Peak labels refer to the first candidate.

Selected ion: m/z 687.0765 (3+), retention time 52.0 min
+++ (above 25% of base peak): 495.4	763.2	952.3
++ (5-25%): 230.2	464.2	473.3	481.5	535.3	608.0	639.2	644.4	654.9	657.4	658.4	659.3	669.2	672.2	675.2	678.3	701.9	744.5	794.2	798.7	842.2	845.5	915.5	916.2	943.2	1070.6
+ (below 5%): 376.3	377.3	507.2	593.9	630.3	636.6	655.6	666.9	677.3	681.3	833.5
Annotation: y1 +K[+229.1629] at 376.3, y2 +P at 473.3, y4 +PS at 657.4, y5 +S at 744.5, y6 +T at 845.5, y8 +PQ at 1070.6, y10^2 +PK[+229.1629] at 763.2, y11^2 +A at 798.7, y12^2 +S at 842.2, b1 +[+229.1629]-F at 377.3, b2 +S at 464.2, b5^2 +APK[+229.1629] at 495.4, b7^2 +PQ at 608.0, b9^2 +TS at 701.9, b11^2 +PS at 794.2, a3 at 507.2, prec-H2O^3 at 681.3
Best match: [+229.1629]-FSAPK[+229.1629]PQTSPSPK[+229.1629] (0.99)
Modified residues: a TMT 6/10/11-plex tag on the N-terminus, a TMT 6/10/11-plex tag on K5 and a TMT 6/10/11-plex tag on K13
Formula: C86[13C]12H158N19[15N]3O25
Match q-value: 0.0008
Protein: Adenylyl cyclase-associated protein 1 (CAP1, Q01518)
Protein positions: 300-312
Organism: Homo sapiens
Measured neutral mass: 2058.208 Da
Termini: one end was not made by the enzyme

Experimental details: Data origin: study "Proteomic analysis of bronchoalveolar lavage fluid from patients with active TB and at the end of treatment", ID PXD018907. The sample derives from Homo sapiens. The sample: material: bronchoalveolar lavage fluid supernatant; mixed groups: active TB pretreatment and end of treatment in one TMT set; extract: albumin and IgG depleted, C18 StageTip fractionated peptides; fraction: fraction 8. The enzyme used for digestion was trypsin. Precursors were fragmented using CID; instrument: Orbitrap Fusion Lumos. Expect fragment mass errors of up to 0.5 m/z.